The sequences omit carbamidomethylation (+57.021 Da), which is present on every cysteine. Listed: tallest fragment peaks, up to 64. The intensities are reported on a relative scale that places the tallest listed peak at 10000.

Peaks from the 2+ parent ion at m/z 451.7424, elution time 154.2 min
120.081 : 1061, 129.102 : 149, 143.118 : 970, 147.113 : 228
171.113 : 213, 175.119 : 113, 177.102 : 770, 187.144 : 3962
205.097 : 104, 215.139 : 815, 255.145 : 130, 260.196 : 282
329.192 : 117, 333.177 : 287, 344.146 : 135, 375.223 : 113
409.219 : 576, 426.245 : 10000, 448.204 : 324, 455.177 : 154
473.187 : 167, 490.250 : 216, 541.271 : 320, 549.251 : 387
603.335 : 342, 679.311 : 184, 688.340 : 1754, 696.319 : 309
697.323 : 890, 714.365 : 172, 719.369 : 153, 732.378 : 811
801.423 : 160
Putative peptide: TLFDPGPR (0.99)
Modified residues: none | Molecular formula: C41H63N11O12 | Theoretical neutral mass: 901.4658 Da | Explained intensity: 72% | Peptide ends: one end was not made by the enzyme
Fragment ions: y1 at 175.12; y3 at 329.19; y4 at 426.25; y5 at 541.27; y6 at 688.34; y7 at 801.42; b2 at 215.14; y2-NH3 at 255.15; y4-NH3 at 409.22; a2 at 187.14; immonium F at 120.08

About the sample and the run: The sample originates from Schaalia odontolytica. The study asks how association with the ultrasmall epibiont Saccharibacteria (TM7) changes its host bacterium Schaalia odontolytica XH001 and its ability to induce periodontal inflammation. Cell wall proteomes of XH001 cultures with and without the TM7 epibiont (5 biological replicates each) were compared by nanoLC-MS/MS. Sample conditions: material: cell wall; medium: brain heart infusion (BHI) broth; time: 24 h growth; extract: mutanolysin-released cell wall proteins. Digestion of the proteins employed trypsin. The instrument used was Orbitrap Fusion.